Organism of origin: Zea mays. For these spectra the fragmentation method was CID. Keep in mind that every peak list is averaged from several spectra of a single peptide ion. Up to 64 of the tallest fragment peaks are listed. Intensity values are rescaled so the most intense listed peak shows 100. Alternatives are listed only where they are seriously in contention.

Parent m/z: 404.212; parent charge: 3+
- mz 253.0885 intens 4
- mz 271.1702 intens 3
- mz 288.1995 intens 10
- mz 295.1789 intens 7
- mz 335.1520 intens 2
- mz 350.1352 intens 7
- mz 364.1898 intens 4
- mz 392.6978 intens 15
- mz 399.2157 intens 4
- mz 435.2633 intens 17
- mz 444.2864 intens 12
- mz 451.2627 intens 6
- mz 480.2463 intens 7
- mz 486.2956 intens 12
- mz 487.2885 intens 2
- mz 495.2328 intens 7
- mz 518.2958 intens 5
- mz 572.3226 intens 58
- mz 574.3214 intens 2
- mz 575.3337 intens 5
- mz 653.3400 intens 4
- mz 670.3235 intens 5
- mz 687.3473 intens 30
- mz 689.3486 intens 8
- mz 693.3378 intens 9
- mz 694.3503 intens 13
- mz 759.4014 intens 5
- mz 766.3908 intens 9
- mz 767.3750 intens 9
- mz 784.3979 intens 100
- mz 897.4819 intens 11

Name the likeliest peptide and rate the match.
1) TDPLPDHFIR (0.99)

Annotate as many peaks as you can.
288.1995 y2
435.2633 y3
572.3226 y4
687.3473 y5
784.3979 y6
897.4819 y7
271.1702 y2-NH3
670.3235 y5-NH3
766.3908 y6-H2O
767.3750 y6-NH3
253.0885 int(DH)
350.1352 int(PDH)